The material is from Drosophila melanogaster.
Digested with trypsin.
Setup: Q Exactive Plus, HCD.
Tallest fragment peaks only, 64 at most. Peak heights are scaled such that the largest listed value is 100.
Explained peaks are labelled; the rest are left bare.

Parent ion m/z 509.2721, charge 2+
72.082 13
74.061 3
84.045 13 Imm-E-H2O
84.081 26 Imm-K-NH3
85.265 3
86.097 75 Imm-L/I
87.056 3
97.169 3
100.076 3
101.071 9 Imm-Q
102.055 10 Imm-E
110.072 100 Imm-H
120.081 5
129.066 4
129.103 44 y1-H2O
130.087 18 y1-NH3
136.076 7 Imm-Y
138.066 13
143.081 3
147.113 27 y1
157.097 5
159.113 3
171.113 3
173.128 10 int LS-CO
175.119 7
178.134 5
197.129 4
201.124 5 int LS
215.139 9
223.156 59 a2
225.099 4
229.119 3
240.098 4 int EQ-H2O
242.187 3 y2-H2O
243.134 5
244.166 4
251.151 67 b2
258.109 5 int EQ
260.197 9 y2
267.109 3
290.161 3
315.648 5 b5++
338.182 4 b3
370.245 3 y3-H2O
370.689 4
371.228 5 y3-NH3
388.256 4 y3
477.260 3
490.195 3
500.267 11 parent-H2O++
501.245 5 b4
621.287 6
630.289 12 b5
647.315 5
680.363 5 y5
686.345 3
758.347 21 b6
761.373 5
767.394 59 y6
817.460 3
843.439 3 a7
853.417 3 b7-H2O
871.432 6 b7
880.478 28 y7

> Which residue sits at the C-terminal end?
Lysine (K)

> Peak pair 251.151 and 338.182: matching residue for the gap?
Peak-to-peak difference 87.031; matches serine (S), residue mass 87.032.

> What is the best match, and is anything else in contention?
HLSYEQIK
ID confidence: firm, 99%

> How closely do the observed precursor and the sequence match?
The m/z calculates to 509.2718, so the error is +0.5 ppm.